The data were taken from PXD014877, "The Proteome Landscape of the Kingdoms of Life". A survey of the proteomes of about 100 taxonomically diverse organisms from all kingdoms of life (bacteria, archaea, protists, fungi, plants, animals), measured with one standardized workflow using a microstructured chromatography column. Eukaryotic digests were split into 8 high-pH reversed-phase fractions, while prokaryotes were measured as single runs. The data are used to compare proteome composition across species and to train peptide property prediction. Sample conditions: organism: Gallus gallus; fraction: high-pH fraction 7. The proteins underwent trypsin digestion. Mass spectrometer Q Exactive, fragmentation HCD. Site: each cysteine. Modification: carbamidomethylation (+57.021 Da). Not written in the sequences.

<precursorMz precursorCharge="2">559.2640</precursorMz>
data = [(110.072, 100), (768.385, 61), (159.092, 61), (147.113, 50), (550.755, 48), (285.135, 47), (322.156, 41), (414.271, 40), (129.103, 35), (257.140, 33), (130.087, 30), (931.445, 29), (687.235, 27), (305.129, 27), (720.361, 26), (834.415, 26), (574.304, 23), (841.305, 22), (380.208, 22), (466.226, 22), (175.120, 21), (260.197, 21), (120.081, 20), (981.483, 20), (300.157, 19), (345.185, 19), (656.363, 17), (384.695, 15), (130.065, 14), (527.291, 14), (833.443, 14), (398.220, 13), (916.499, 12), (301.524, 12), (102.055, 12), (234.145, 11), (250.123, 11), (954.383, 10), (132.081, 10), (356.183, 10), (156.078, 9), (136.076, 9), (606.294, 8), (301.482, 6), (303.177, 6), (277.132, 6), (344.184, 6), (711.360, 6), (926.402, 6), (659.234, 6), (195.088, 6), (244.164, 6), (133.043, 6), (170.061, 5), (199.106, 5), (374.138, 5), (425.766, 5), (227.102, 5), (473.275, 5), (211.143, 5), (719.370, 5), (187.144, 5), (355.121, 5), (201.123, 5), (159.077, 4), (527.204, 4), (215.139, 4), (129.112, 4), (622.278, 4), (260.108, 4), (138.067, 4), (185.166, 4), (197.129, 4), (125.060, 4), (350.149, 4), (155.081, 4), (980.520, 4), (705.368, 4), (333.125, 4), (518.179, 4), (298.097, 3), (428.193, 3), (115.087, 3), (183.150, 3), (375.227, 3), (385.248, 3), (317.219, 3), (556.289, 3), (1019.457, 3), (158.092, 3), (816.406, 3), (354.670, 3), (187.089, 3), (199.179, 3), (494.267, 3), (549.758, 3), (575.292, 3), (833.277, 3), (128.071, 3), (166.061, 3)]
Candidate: WYGHCPGLK 0.99
Modifications: only the fixed ones | Precursor error: -3.6 ppm | Bonds covered: 8 of 8 | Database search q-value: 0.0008 | Neutral mass: 1116.513 Da | Peptide ends: one end was not made by the enzyme | Residues whose order the peaks leave open: none
Annotation: {"110.072": "imm(H)", "129.103": "y1-H2O", "130.087": "y1-NH3", "133.043": "imm(C(cam))", "136.076": "imm(Y)", "147.113": "y1", "155.081": "int. PG", "159.092": "imm(W)", "195.088": "int. GH", "260.197": "y2", "298.097": "int. HC", "317.219": "y3", "322.156": "a2", "350.149": "b2", "355.121": "int. GHC", "356.183": "y6^2+", "384.695": "y7^2+", "414.271": "y4", "466.226": "y8^2+", "518.179": "int. YGHC", "550.755": "parent-NH3^2+", "574.304": "y5", "711.360": "y6", "768.385": "y7", "931.445": "y8"}